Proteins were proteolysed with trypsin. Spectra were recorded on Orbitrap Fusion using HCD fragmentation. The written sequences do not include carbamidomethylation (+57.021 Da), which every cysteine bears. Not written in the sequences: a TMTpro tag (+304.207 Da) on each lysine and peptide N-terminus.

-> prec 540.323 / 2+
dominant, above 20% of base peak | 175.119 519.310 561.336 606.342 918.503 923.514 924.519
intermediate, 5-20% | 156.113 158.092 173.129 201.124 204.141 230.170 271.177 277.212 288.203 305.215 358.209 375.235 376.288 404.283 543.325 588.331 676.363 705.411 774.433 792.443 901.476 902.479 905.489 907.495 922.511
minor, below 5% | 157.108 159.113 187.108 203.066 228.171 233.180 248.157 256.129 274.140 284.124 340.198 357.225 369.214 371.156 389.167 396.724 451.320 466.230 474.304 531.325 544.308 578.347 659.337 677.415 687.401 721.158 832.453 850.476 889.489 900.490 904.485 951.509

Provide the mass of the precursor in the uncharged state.
1078.631 Da, calculated as (m/z − 1.00728) × 2.

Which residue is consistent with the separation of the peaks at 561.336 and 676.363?
For a gap of 115.027, the match is aspartate (D), with residue mass 115.027.

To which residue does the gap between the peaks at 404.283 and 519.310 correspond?
Observed 115.027, residue mass 115.027, matched to aspartate (D).

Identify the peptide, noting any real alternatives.
VDSVSLR, probability 99%

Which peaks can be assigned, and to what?
157.108 y1-H2O; 158.092 y1-NH3; 159.113 int(SV-CO); 173.129 int(SL-CO); 175.119 y1; 187.108 int(SV); 201.124 int(SL); 203.066 int(DS); 256.129 int(SVS-H2O); 271.177 y2-NH3; 274.140 int(SVS); 288.203 y2; 305.215 whole tag; 357.225 y3-H2O; 358.209 y3-NH3; 375.235 y3; 376.288 a1; 389.167 int(DSVS); 404.283 b1; 474.304 y4; 519.310 b2; 543.325 y5-H2O; 544.308 y5-NH3; 561.336 y5; 578.347 a3; 588.331 b3-H2O; 606.342 b3; 659.337 y6-NH3; 676.363 y6; 677.415 a4; 687.401 b4-H2O; 705.411 b4; 774.433 b5-H2O; 792.443 b5

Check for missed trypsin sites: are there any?
None were missed.

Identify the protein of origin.
G protein-regulated inducer of neurite outgrowth 1 (Gprin1, A0A8I6AJM0), residues 343 to 349.

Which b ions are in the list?
b1, b2, b3, b4 and b5.